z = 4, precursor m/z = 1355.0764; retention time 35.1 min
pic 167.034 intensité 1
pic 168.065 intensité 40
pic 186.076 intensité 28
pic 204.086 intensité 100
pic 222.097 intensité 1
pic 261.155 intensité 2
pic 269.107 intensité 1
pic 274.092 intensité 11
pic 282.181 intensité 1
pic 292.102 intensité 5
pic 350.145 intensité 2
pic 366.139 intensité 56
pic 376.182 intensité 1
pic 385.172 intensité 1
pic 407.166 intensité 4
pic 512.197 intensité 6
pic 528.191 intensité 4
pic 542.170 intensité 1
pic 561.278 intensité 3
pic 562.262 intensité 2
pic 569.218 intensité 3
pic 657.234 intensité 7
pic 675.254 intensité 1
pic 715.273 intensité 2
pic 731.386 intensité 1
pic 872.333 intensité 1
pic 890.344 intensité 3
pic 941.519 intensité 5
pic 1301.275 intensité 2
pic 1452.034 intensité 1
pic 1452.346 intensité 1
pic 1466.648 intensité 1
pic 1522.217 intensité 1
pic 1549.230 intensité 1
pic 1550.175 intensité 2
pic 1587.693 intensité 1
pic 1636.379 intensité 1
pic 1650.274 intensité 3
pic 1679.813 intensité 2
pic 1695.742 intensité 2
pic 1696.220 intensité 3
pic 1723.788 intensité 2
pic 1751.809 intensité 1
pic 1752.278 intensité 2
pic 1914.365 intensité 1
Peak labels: no ion series assigned
Suggested sequence: unidentified

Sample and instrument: Proteins were subjected to digestion with trypsin. Ion dissociation was performed by HCD.